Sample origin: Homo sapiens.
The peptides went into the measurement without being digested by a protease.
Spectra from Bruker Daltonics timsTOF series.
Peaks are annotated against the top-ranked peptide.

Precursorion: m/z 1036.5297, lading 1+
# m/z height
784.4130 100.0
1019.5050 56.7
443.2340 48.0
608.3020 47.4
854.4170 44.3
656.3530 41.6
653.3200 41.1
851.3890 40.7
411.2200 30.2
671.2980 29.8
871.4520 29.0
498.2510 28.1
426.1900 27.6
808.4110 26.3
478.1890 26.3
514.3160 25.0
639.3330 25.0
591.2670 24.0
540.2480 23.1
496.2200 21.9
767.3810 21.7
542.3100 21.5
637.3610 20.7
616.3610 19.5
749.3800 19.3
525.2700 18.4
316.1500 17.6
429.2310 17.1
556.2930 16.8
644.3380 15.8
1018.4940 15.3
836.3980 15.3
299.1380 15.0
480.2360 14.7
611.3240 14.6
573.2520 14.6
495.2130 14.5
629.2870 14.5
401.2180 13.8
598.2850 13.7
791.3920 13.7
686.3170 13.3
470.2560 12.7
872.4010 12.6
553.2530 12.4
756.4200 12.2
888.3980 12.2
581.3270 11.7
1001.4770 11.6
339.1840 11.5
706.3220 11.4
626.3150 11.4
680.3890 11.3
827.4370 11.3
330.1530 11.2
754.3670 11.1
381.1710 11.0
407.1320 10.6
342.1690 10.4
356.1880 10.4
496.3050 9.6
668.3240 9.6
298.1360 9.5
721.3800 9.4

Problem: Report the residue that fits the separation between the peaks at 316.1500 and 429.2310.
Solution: The gap comes to 113.0810. The residue that fits is leucine or isoleucine (L/I), residue mass 113.0841.

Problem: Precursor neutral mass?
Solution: Neutral mass: 1035.522 Da; formula: (m/z − 1.00728) × 1.

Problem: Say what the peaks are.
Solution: y3 +QSF at 381.1710 | y4 +N at 495.2130 | y5 +L at 608.3020 | y6 +I at 721.3800 | y7 +S at 808.4110 | b3 +VES at 316.1500 | b4 +I at 429.2310 | b5 +L at 542.3100 | b6 +N at 656.3530 | b7 +Q at 784.4130 | b8 +S at 871.4520 | y4-NH3 at 478.1890 | y5-NH3 at 591.2670 | y7-NH3 at 791.3920 | b4-H2O at 411.2200 | b6-NH3 at 639.3330 | b7-NH3 at 767.3810 | b8-NH3 at 854.4170 | a5 at 514.3160 | a7 at 756.4200 | precursor-H2O at 1018.4940 | precursor-NH3 at 1019.5050 | internal LNQ at 356.1880

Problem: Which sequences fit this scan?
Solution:
1. VESILNQSF (99%)

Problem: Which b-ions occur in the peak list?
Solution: b3, b4, b5, b6, b7 and b8.